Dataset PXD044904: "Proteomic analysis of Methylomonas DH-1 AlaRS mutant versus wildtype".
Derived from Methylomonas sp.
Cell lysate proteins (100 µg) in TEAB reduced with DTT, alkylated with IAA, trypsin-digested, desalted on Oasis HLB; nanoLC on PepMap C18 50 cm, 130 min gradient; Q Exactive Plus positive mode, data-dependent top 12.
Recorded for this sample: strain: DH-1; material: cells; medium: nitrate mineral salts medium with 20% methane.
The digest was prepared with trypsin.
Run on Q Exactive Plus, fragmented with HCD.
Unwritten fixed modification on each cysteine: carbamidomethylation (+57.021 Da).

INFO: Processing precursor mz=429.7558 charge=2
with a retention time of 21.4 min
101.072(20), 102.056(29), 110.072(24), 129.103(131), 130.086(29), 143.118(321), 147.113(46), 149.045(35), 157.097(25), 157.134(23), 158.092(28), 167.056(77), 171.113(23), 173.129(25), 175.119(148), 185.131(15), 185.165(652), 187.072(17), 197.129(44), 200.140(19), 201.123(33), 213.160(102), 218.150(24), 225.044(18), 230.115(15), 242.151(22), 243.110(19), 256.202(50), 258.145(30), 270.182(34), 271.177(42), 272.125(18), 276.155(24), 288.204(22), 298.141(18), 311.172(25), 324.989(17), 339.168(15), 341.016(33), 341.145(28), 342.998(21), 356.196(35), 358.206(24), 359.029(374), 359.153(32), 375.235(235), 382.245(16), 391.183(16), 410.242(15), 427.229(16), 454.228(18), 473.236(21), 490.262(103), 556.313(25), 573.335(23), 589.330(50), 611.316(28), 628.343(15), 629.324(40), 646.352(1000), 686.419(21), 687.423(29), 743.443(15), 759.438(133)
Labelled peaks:
129.103	internal-GV-28
143.118	internal-IG-28
157.097	internal-GV
158.092	y1-17
171.113	internal-IG
173.129	internal-SI-28
175.119	y1
185.165	a2
201.123	internal-SI
213.160	b2
270.182	b3
271.177	y2-17
272.125	internal-GVD
288.204	y2
358.206	y3-17
359.153	internal-GVDS
375.235	y3
473.236	y4-17
490.262	y4
589.330	y5
628.343	y6-18
629.324	y6-17
646.352	y6
759.438	y7
Best candidate: VIGVDSIR [99%]
Modified residues: none
Formula: C37H67N11O12
Explained intensity: 70%
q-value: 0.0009
Protein match: Uncharacterized protein (A1356_15880, A0AA91I4I3)
Stretches of unproven order: none